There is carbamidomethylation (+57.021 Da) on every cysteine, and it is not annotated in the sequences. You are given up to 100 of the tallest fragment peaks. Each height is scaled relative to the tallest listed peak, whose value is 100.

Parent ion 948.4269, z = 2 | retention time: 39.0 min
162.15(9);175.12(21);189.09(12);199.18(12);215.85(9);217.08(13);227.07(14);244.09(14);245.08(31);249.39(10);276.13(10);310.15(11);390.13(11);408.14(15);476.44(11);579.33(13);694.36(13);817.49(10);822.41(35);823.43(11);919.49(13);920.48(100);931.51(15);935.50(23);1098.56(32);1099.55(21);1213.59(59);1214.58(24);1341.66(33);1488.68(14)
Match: EDYFQDYLQDYLQR
Confidence: 99%
Molecular formula: C86H118N20O29
Monoisotopic mass: 1894.8374 Da
Intensity explained: 57%
Order not shown by the fragments: E1-D2, Y11-Q13
What each peak is: 175.12 -> y1 | 217.08 -> a2 | 227.07 -> b2-H2O | 244.09 -> int QD | 245.08 -> b2 | 276.13 -> int FQ | 390.13 -> b3-H2O | 408.14 -> b3 | 579.33 -> y4 | 694.36 -> y5 | 822.41 -> y6 | 935.50 -> y7 | 1098.56 -> y8 | 1213.59 -> y9 | 1341.66 -> y10 | 1488.68 -> y11

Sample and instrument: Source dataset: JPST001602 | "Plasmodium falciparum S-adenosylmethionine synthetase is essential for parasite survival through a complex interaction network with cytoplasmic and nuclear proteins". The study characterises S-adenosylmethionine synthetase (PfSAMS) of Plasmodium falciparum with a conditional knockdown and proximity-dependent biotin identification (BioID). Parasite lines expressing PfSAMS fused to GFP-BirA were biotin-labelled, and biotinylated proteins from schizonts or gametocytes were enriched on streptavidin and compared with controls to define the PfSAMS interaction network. The sample: organism: Plasmodium falciparum; strain: NF54; extract: streptavidin pull-down of biotinylated proteins; method: nanoLC-MS/MS Orbitrap Exploris 480 DDA positive mode. Digestion: trypsin. How were the ions fragmented? By HCD.